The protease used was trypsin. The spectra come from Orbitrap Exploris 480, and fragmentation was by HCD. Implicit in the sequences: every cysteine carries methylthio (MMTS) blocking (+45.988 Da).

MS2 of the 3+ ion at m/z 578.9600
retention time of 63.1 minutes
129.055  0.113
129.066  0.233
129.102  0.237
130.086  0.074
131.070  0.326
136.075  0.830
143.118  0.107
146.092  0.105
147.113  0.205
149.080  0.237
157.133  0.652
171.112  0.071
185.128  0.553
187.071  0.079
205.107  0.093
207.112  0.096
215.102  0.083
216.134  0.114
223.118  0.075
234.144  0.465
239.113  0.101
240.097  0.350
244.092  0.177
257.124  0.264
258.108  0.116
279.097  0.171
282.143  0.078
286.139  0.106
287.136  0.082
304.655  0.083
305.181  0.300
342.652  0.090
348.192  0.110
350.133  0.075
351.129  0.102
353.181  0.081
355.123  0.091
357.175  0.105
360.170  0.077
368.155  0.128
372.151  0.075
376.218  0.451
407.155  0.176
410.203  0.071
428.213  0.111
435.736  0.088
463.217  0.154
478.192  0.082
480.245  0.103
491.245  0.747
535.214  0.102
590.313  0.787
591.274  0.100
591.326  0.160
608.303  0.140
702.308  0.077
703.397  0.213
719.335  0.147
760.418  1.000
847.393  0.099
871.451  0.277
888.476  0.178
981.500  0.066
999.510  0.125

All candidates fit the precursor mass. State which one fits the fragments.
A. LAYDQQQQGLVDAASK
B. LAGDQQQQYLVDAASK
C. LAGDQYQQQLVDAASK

Option A. b and y ion matches: 15 for A, 9 for B and 9 for C.

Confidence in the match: confident, 99%
Peak identities:
129.102,y(1)-H2O
130.086,y(1)-NH3
136.075,imm(Y)
143.118,internal-GL-CO
147.113,y(1)
157.133,a(2)
171.112,internal-GL
185.128,b(2)
187.071,internal-DA
215.102,internal-VD
216.134,y(2)-H2O
234.144,y(2)
244.092,internal-DQ
257.124,internal-QQ
258.108,internal-DAA
279.097,internal-YD
286.139,internal-VDA
305.181,y(3)
348.192,b(3)
350.133,internal-AYD
357.175,internal-VDAA
372.151,internal-DQQ
376.218,y(4)
407.155,internal-YDQ
435.736,y(9)-H2O^2+
463.217,b(4)
478.192,internal-AYDQ
491.245,y(5)
535.214,internal-YDQQ
590.313,y(6)
591.274,b(5)
702.308,b(6)-NH3
703.397,y(7)
719.335,b(6)
760.418,y(8)
847.393,b(7)
871.451,y(9)-NH3
888.476,y(9)
999.510,y(10)-NH3